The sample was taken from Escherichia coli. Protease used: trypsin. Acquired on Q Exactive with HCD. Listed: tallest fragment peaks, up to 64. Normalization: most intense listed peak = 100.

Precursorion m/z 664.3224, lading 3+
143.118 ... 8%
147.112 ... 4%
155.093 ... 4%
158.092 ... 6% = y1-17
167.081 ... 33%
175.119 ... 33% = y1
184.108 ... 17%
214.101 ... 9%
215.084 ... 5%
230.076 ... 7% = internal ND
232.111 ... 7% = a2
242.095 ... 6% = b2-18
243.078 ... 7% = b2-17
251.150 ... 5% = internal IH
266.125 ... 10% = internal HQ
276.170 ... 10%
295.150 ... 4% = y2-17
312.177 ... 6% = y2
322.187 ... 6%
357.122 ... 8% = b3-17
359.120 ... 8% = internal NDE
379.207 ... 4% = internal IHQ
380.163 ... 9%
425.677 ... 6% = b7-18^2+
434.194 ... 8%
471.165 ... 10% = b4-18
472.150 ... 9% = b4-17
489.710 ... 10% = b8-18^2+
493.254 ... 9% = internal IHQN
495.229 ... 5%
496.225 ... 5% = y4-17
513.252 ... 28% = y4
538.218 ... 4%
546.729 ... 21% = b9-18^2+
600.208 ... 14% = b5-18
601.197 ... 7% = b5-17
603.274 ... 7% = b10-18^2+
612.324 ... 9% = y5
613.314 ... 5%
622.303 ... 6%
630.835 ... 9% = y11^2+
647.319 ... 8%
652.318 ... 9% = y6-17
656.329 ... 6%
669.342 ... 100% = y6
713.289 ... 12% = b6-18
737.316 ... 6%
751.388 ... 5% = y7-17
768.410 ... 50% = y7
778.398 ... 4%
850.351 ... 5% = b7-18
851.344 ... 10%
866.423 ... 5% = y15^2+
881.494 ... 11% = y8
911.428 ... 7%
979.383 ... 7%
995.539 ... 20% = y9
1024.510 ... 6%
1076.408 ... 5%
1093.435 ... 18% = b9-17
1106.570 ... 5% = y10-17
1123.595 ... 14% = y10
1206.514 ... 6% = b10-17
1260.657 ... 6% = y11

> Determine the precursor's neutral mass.
1989.945 Da, found by subtracting 1.00728 from the m/z and multiplying the difference by 3.

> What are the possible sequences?
QMNDEIHQNLVGVSNHR 99%